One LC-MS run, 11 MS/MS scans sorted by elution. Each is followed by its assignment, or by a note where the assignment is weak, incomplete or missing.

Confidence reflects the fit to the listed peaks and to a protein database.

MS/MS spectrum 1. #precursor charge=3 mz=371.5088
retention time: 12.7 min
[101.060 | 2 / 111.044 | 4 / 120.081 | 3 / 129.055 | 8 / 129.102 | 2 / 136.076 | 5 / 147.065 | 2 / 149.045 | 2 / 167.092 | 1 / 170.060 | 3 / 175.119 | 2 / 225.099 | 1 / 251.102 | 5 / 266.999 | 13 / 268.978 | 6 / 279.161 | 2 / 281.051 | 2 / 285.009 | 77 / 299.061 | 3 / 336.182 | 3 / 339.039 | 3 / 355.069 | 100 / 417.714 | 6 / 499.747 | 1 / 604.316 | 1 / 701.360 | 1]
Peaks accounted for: 136.076 is Y immonium, 175.119 is y1, 251.102 is a2, 279.161 is y4(2+), 336.182 is y5(2+), 417.714 is y6(2+)
Best hit: DYYNPERR - fairly high
Bond coverage: 4 of 7; Neutral mass: 1111.505 Da

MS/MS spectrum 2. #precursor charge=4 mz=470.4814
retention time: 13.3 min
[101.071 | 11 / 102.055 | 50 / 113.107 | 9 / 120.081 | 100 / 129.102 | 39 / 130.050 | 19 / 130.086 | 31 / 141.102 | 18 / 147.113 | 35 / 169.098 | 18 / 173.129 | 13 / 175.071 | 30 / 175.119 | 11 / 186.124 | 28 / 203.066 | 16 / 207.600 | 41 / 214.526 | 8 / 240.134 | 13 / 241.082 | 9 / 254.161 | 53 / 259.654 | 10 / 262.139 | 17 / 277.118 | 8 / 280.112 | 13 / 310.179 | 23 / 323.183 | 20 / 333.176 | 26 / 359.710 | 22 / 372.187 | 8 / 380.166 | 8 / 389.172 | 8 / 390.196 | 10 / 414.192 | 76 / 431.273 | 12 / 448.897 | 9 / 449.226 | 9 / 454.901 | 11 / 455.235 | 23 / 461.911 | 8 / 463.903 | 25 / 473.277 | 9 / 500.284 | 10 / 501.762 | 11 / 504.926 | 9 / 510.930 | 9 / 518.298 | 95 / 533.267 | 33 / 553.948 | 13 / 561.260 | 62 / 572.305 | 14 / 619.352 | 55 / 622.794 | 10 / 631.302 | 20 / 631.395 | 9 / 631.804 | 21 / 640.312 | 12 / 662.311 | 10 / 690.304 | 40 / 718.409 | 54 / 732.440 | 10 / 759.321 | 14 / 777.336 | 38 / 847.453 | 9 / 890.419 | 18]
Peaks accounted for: 101.071 is Q immonium, 102.055 is E immonium, 175.071 is a2, 175.119 is y1, 203.066 is b2, 259.654 is y4(2+), 310.179 is y5(2+), 431.273 is y3, 518.298 is y4, 619.352 is y5, 732.440 is y6
Best hit: DSQEEEKTEALTSAK[+57.0215]R - low
Neutral mass: 1877.896 Da

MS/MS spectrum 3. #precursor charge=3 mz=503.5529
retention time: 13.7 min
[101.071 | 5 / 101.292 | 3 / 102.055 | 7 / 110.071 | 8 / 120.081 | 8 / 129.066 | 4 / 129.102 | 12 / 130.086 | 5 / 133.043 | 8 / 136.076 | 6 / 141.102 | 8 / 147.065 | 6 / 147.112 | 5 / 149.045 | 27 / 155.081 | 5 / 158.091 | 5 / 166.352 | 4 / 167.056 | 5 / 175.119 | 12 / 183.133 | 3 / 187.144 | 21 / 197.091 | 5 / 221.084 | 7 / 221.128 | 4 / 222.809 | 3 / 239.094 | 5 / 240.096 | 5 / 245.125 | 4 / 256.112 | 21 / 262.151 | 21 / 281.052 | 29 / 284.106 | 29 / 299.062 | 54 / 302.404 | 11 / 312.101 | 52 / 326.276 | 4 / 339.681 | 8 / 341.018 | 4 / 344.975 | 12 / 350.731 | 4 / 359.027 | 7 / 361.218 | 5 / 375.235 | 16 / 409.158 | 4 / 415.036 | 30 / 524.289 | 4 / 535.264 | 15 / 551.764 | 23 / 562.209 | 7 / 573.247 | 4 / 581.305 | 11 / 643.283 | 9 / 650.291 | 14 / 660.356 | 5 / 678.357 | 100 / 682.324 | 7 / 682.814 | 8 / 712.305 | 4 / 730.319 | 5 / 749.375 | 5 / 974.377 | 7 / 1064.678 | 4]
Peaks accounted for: 102.055 is E immonium, 110.071 is H immonium, 120.081 is F immonium, 133.043 is C(cam) immonium, 158.091 is y1-17, 175.119 is y1, 221.128 is a2, 245.125 is y2-17, 262.151 is y2, 375.235 is y3, 535.264 is y4, 643.283 is b5, 650.291 is y5, 712.305 is b6-18, 730.319 is b6, 974.377 is b8
Best hit: TFH[+57.0215]EASEDC[+57.0215]ISR - low; alternatively TFHE[+57.0215]ASEDC[+57.0215]ISR - very low; alternatively [+57.0215]-TFHEASEDC[+57.0215]ISR - very low
The site of the modification is ambiguous.
Neutral mass: 1507.637 Da

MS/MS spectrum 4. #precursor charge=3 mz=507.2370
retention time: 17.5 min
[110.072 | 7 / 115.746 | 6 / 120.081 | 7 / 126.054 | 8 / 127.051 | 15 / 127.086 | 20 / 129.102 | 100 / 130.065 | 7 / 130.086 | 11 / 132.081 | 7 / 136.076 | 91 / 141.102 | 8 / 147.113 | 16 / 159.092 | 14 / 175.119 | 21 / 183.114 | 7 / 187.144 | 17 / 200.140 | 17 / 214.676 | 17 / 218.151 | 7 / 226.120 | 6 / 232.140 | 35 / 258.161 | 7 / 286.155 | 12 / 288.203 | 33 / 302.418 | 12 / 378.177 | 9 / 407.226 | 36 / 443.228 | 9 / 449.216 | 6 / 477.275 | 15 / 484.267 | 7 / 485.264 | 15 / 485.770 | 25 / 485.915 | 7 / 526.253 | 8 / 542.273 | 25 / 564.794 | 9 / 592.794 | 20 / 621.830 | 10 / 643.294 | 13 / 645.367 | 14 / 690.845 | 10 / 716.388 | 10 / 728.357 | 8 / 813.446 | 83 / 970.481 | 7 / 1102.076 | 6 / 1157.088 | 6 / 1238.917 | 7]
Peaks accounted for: 110.072 is H immonium, 129.102 is y1-18, 130.086 is y1-17, 136.076 is Y immonium, 147.113 is y1, 200.140 is y2-18, 218.151 is y2, 378.177 is y3, 449.216 is y4, 542.273 is y9(2+), 592.794 is y10(2+), 643.294 is y5
Best hit: GDYTLNNVH[+57.0215]AC[+57.0215]AK - fairly high
Bond coverage: 7 of 12; Neutral mass: 1518.689 Da

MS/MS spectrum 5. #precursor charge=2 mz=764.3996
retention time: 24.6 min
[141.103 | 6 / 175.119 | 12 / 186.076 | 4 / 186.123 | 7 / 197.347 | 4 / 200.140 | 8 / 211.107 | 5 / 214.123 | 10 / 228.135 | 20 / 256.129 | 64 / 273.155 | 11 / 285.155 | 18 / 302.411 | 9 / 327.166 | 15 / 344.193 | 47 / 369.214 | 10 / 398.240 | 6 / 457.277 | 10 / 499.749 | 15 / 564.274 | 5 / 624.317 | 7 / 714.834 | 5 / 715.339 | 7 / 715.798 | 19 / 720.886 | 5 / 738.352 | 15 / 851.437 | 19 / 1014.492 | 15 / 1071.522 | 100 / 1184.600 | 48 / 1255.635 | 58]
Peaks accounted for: 175.119 is y1, 200.140 is int LN-28, 228.135 is int LN, 256.129 is b2-17, 273.155 is b2, 327.166 is b3-17, 344.193 is b3, 457.277 is b4, 720.886 is y12(2+), 738.352 is y6, 851.437 is y7, 1014.492 is y8, 1071.522 is y9, 1184.600 is y10, 1255.635 is y11
Best hit: SK[+57.0215]AIGYLNTGYQR - medium; alternatively [+57.0215]-SKAIGYLNTGYQR - very low
The site of the modification is ambiguous.
Neutral mass: 1526.785 Da

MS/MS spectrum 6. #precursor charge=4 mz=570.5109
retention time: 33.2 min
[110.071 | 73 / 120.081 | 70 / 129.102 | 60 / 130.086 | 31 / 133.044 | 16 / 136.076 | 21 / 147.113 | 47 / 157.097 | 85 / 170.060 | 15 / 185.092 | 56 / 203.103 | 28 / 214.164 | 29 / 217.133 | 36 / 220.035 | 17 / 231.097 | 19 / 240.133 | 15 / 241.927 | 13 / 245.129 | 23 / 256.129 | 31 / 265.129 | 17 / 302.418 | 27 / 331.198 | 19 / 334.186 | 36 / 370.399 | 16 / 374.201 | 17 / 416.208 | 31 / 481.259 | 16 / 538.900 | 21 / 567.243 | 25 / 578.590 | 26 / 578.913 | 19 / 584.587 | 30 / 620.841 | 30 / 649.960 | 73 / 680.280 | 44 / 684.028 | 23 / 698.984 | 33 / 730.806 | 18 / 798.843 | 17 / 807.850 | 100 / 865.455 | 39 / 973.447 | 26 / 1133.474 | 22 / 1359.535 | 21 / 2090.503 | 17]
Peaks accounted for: 110.071 is H immonium, 120.081 is F immonium, 129.102 is y1-18, 130.086 is y1-17, 133.044 is C(cam) immonium, 147.113 is y1, 157.097 is a2, 185.092 is b2, 217.133 is int PF-28, 245.129 is int PF, 256.129 is int PGT, 334.186 is int PVH, 481.259 is int FPVH, 538.900 is y14(3+), 567.243 is y9(2+), 584.587 is y15(3+), 649.960 is y17(3+), 680.280 is y11(2+), 698.984 is y18(3+), 730.806 is y12(2+), 798.843 is y14-18(2+), 807.850 is y14(2+), 973.447 is y8, 1133.474 is y9
Best hit: SPFPVHPGTPEC[+57.0215]C[+57.0215]THEGLEK - fairly high
Bond coverage: 9 of 19; Neutral mass: 2278.014 Da

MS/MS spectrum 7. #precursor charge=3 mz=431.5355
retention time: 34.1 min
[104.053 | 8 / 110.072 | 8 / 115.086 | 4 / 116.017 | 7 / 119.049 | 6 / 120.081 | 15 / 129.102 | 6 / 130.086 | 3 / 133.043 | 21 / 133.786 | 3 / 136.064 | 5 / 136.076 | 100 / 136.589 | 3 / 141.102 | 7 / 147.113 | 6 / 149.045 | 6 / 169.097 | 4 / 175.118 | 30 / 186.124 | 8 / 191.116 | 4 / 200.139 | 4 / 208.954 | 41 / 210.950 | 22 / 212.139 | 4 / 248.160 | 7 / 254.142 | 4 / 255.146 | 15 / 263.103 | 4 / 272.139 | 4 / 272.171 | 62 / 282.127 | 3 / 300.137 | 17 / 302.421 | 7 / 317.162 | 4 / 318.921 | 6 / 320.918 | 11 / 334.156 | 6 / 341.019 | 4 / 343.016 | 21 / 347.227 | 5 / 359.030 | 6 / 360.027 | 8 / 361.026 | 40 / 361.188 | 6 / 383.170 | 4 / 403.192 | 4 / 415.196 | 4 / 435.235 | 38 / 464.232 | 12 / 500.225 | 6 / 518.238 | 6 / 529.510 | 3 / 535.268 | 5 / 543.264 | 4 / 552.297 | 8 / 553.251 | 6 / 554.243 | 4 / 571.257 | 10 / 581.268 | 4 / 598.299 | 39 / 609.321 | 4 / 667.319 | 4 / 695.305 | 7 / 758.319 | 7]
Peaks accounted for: 104.053 is M immonium, 120.081 is F immonium, 133.043 is C(cam) immonium, 136.076 is Y immonium, 136.589 is y2(2+), 175.118 is y1, 255.146 is y2-17, 272.171 is y2, 300.137 is b2-17, 317.162 is b2, 435.235 is y3, 464.232 is b3, 518.238 is b4-17, 535.268 is b4, 581.268 is y8(2+), 598.299 is y4, 695.305 is b5, 758.319 is y5
Best hit: MK[+57.0215]FAC[+57.0215]YYPR - low; alternatively [+57.0215]-MKFAC[+57.0215]YYPR - very low; alternatively M[+57.0215]KFAC[+57.0215]YYPR - very low
The site of the modification is ambiguous.
Neutral mass: 1291.585 Da

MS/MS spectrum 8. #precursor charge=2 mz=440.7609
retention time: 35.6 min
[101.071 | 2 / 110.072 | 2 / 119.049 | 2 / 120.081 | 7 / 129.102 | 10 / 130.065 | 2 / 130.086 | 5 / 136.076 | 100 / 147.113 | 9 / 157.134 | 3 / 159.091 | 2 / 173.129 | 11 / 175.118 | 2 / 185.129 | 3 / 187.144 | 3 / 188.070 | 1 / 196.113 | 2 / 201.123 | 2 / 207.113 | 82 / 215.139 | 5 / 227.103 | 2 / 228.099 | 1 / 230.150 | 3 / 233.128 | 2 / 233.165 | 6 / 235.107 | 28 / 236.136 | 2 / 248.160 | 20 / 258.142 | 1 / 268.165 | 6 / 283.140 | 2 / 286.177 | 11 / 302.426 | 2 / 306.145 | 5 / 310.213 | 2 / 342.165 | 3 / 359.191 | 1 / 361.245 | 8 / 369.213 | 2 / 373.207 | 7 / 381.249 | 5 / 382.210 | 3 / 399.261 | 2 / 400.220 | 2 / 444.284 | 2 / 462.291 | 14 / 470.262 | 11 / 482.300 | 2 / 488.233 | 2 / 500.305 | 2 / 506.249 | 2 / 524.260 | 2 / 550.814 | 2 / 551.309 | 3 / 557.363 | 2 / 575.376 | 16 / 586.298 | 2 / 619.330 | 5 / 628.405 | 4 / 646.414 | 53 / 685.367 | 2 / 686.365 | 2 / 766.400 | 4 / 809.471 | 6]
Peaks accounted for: 129.102 is y1-18, 130.086 is y1-17, 136.076 is Y immonium, 147.113 is y1, 157.134 is int AL-28, 185.129 is int AL, 187.144 is int LT-28, 207.113 is a2, 215.139 is int LT, 230.150 is y2-18, 235.107 is b2, 248.160 is y2, 268.165 is int ALT-18, 286.177 is int ALT, 306.145 is b3, 361.245 is y3, 399.261 is int ALTL, 444.284 is y4-18, 462.291 is y4, 557.363 is y5-18, 575.376 is y5, 628.405 is y6-18, 646.414 is y6, 809.471 is y7
Best hit: AYALTLTK - high
Bond coverage: 7 of 7; Neutral mass: 879.507 Da

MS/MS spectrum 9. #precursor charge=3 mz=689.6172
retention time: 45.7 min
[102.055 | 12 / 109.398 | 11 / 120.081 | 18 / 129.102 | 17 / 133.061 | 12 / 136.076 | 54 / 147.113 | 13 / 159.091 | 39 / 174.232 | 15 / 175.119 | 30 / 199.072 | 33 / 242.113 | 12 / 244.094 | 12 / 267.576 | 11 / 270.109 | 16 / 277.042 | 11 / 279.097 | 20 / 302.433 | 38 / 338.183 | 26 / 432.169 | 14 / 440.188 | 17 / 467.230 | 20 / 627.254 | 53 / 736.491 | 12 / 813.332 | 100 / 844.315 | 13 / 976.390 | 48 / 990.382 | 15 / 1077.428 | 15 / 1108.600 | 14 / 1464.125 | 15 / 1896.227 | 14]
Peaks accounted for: 102.055 is E immonium, 136.076 is Y immonium, 159.091 is W immonium, 175.119 is y1, 338.183 is y2, 467.230 is y3, 627.254 is y4, 813.332 is y5, 844.315 is b7-18, 976.390 is y6, 990.382 is b8, 1077.428 is y7
Best hit: VDC[+57.0215]RN[+0.9840]TDQTYWC[+57.0215]EYR - medium; alternatively VDC[+57.0215]RNTDQ[+0.9840]TYWC[+57.0215]EYR - very low
Neutral mass: 2065.830 Da

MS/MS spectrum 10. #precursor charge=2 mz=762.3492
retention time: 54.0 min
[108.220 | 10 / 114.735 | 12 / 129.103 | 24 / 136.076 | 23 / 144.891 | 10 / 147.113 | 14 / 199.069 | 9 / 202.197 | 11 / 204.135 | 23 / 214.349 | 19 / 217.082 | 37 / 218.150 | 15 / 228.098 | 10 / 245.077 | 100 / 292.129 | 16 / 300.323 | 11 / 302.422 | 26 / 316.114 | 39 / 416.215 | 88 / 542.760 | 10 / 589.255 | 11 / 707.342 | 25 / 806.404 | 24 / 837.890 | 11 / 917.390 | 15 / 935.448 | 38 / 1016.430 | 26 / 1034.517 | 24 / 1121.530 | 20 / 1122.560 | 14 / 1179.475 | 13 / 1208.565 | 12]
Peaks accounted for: 129.103 is y1-18, 147.113 is y1, 204.135 is y2, 217.082 is a2, 245.077 is b2, 292.129 is int TW[+3.9949], 316.114 is b3, 416.215 is y4, 707.342 is y6, 806.404 is y7, 935.448 is y8, 1034.517 is y9
Best hit: DEASSVEVTW[+3.9949]PDGK - fairly high
Bond coverage: 9 of 13; Neutral mass: 1522.684 Da

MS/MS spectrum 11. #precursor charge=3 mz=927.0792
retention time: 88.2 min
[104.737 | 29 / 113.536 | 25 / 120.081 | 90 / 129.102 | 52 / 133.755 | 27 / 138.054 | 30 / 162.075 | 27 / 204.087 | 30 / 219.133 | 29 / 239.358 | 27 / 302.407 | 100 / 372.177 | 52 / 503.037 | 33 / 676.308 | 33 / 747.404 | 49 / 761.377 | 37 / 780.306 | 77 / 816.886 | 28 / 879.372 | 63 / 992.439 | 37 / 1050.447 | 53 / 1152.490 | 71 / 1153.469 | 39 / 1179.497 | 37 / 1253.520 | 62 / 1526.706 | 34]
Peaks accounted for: 120.081 is F immonium, 129.102 is y1-18, 780.306 is y6, 879.372 is y7, 1050.447 is b10, 1152.490 is y9, 1179.497 is b11, 1253.520 is y10, 1526.706 is b14
Best hit: ADVQAH[+57.0215]GEGQEFSITC[+57.0215]LVDEEEMK - very low
Neutral mass: 2778.216 Da

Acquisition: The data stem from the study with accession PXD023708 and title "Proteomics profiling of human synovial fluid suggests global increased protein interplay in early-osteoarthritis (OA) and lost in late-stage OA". Derived from Homo sapiens. The proteins underwent trypsin digestion. Instrument and fragmentation method: Q Exactive HF-X, HCD.